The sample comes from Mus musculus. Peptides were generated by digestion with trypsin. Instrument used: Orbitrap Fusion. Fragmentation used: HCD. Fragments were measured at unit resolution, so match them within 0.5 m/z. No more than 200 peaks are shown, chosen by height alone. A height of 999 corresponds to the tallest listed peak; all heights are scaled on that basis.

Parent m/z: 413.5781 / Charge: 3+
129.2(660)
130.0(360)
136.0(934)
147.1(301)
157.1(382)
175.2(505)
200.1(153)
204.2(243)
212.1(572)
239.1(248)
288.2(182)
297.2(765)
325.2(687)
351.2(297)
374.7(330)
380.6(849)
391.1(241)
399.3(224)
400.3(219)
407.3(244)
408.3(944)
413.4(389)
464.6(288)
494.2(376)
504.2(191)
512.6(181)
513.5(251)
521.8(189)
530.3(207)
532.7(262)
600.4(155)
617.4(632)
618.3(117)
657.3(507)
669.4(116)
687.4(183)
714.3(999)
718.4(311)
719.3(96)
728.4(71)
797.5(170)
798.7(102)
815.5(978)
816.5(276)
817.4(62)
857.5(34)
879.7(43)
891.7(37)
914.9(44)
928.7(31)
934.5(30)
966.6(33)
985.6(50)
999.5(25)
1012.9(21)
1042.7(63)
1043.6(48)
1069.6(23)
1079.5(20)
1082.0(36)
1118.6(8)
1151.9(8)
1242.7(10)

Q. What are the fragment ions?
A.
y1	147.1
y4	530.3
y5	617.4
y6	718.4
y7	815.5
y7(2+)	408.3
y8	928.7
y8(2+)	464.6
y9	985.6
y10	1042.7
y10(2+)	521.8
y11(3+)	380.6
y1-18	129.2
y5-17	600.4
y7-18	797.5
y6-17(2+) or y6-18(2+)	351.2
y3-17 or y7-18(2+)	399.3
y5 iso1	618.3
y6 iso1	719.3
y7-18 iso1	798.7
y7 iso1	816.5
y10 iso1	1043.6

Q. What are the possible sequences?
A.
1) VPGGLPTSNLRK	0.99